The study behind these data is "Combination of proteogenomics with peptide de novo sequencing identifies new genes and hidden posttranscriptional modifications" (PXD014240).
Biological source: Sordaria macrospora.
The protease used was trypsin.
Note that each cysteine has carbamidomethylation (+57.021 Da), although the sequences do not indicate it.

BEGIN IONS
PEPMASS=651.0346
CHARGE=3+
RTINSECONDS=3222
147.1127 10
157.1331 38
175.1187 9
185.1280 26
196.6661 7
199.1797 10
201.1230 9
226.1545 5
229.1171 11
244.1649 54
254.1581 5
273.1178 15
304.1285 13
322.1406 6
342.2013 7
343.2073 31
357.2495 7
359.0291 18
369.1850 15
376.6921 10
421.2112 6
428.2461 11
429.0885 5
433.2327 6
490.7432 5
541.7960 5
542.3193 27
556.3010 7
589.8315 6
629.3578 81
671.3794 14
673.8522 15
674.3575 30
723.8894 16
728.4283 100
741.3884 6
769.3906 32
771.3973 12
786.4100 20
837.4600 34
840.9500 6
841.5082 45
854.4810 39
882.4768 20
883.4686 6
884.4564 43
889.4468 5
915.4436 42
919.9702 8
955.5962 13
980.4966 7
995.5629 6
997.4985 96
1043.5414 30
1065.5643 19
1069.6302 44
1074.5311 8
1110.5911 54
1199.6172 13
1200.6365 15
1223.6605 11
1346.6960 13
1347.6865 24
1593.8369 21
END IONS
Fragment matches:
m/z 147.1127: y1
m/z 244.1649: y2
m/z 357.2495: y3
m/z 542.3193: y5
m/z 629.3578: y6
m/z 728.4283: y7
m/z 841.5082: y8
m/z 1069.6302: y10
m/z 254.1581: b2
m/z 369.1850: b3
m/z 769.3906: b7
m/z 882.4768: b8
m/z 997.4985: b9
m/z 1110.5911: b10
m/z 1223.6605: b11
m/z 854.4810: b16 2+
m/z 226.1545: y2-H2O
m/z 840.9500: y16-NH3 2+
m/z 376.6921: b7-NH3 2+
m/z 433.2327: b8-NH3 2+
m/z 980.4966: b9-NH3
m/z 490.7432: b9-NH3 2+
m/z 201.1230: int. ID-CO
m/z 229.1171: int. ID
m/z 273.1178: int. SNA
m/z 342.2013: int. IDL
Call: RPDKSNAIDLLVSGQLPK
How sure: firm, 99%
Also possible: none in contention
Modified residues: none | Formula: C85H147N25O27 | Calculated monoisotopic mass: 1950.0898 Da | Precursor mass error: -4.0 ppm | Protein match: MGS-like domain-containing protein (SMACR_05730, A0A8S8ZBR0) | Neutral mass: 1950.082 Da | Order not shown by the fragments: R1-P2, K4-A7, G14-Q15
Probably co-isolated: LASSFVFGVKEDQSIPAR, charge 3, m/z 651.01; its peaks: y1 175.1187, b2 185.1280, y3 343.2073, y6 671.3794, y7 786.4100, y8 915.4436, y9 1043.5414, y12 1346.6960